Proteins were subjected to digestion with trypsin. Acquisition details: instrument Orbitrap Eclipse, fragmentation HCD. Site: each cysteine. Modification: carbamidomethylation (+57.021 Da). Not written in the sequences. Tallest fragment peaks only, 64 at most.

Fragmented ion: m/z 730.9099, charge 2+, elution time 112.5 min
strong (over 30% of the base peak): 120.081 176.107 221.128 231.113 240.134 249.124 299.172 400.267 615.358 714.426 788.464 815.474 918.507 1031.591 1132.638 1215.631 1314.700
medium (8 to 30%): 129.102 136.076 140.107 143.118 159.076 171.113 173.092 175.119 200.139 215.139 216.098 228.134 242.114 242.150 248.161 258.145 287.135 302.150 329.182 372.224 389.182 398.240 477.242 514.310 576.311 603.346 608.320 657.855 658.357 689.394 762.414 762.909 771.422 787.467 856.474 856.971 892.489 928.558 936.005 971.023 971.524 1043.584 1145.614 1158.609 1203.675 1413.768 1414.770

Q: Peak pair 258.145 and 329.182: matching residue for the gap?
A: With a residue mass of 71.037, alanine (A) matches the gap of 71.037.

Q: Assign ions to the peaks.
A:
- 129.102: y1-H2O
- 159.076: b2
- 240.134: b3-H2O
- 248.161: y2
- 258.145: b3
- 329.182: b4
- 603.346: y5
- 657.855: b12^2
- 658.357: b12^2 M+1
- 787.467: y6
- 918.507: y7
- 1031.591: y8
- 1132.638: y9
- 1203.675: y10
- 1314.700: b12

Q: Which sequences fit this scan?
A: {"ASVATLMK(+56.03)NLQTK": "fairly high, 90%"}

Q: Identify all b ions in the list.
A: b2, b3, b4 and b12.

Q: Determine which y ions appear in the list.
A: y2, y5, y6, y7, y8, y9 and y10.

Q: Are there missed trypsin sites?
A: No.

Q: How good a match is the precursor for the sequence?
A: The calculated m/z is 730.9107, so the error is -1.1 ppm.